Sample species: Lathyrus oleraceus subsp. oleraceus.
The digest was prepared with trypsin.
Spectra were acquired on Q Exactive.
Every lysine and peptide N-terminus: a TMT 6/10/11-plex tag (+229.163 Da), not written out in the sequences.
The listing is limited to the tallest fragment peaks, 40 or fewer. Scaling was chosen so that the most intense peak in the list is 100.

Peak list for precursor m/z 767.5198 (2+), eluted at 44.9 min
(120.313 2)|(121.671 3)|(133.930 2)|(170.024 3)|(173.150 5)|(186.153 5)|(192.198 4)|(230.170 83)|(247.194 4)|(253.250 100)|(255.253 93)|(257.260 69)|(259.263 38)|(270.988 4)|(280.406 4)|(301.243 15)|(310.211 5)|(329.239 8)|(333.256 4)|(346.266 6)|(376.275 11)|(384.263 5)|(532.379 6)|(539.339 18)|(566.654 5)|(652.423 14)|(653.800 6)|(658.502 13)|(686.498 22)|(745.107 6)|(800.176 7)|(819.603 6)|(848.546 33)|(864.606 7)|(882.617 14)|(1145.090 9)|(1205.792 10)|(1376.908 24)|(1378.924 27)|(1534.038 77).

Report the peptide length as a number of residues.
Number of residues: 7.

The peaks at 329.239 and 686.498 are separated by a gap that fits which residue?
That is a gap of 357.259, so it matches lysine (K) with a TMT 6/10/11-plex tag (residue mass 357.258).

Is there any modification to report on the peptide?
No, none to report.

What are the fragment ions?
230.17	tag ion
301.24	a1
310.21	internal-PVI
329.24	b1
376.28	y1
539.34	y2
652.42	y3
658.50	a2
686.50	b2
848.55	y5
864.61	b4-H2O
882.62	b4
1205.79	y6
1534.04	precursor

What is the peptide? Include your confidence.
VKPVIYK
ID confidence: high
Not ruled out: none found

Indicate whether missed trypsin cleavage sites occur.
None.